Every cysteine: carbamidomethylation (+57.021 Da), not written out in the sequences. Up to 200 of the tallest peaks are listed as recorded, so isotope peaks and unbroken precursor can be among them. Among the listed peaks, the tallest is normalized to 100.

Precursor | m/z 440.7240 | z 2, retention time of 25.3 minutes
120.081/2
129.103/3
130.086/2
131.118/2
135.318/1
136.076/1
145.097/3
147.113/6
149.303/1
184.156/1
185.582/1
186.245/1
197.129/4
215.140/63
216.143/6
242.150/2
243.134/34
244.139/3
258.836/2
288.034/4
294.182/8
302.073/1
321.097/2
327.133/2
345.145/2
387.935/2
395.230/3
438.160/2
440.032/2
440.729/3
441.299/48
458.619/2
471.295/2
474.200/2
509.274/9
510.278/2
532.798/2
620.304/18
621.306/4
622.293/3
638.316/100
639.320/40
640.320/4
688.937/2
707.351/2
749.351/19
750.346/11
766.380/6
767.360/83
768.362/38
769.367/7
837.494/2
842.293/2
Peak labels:
120.081: immonium F
129.103: y1-H2O
130.086: y1-NH3
147.113: y1
215.140: a2
216.143: a2 isotope
243.134: b2
244.139: b2 isotope
294.182: y2
395.230: y3
440.729: precursor++
509.274: y4
510.278: y4 isotope
620.304: y5-H2O
621.306: y5-H2O isotope
638.316: y5
639.320: y5 isotope
640.320: y5 2nd isotope
749.351: y6-H2O
767.360: y6
768.362: y6 isotope
769.367: y6 2nd isotope
Hits:
1. IQ[Deamidated]ENTFK (0.99)
Mods: deamidation on Q2
Molecular formula: C39H61N9O14
Calculated monoisotopic mass: 879.4338 Da
Mass error: -0.4 ppm
Intensity explained: 79%
Bonds covered: 6 of 6
Protein: Macrophage scavenger receptor types I and II (MSR1, P21757)
Taxon: Homo sapiens
Precursor neutral mass: 879.433 Da

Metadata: The sample originates from Homo sapiens. Digestion enzyme: trypsin. Precursors were fragmented using HCD.